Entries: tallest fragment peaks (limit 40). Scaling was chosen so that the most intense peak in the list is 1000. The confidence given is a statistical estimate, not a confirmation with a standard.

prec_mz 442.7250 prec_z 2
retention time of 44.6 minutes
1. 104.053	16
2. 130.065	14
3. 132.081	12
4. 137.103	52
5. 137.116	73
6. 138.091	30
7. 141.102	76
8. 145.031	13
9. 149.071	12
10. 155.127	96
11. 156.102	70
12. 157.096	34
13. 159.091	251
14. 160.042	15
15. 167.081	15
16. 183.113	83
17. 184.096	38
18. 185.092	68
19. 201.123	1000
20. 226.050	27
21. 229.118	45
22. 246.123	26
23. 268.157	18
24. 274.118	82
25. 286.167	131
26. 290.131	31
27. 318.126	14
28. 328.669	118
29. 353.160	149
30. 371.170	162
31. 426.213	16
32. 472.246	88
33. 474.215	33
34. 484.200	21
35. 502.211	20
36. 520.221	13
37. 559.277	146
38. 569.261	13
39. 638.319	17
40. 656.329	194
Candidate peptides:
- DLPSWMK[+8.0142], probability 0.99
Modifications: a heavy SILAC label on K7
Molecular formula: C34[13C]6H61N7[15N]2O11S
Theoretical neutral mass: 883.4353 Da
Precursor mass error: +0.1 ppm
Share of listed intensity explained: 84%
Backbone bonds with an ion: 5 of 6
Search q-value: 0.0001
Source protein: DNA-dependent protein kinase catalytic subunit (PRKDC, P78527)
Location: 2121-2127
Protein's organism: Homo sapiens
Precursor neutral mass: 883.435 Da
Residues the ladder does not order: D1-L2
Peak labels:
ion	m/z
y1+	155.127
y2+	286.167
y3+	472.246
y4+	559.277
y5+	656.329
y5++	328.669
b2+	229.118
y1-H2O+	137.116
y2-H2O+	268.157
y5-H2O+	638.319
a2+	201.123
internal PS-CO	157.096
internal PS-H2O	167.081
internal PS	185.092
internal SW-CO	246.123
internal SW	274.118
internal WM-CO	290.131
internal WM	318.126
internal PSW-H2O	353.160
internal PSW	371.170
internal PSWM	502.211
immonium M	104.053
immonium W	159.091

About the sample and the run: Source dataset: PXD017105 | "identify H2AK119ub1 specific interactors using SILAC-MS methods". Sample species: Homo sapiens. Conditions of this sample: strain: HEK293T; material: nuclear extract pull-down; extract: mononucleosome pull-down, in-gel digest; bait: H2AK119ub1 mononucleosome and unmodified H2A mononucleosome mixed. Proteins were cut into peptides with trypsin. Tandem mass spectra were obtained on Q Exactive by means of HCD fragmentation.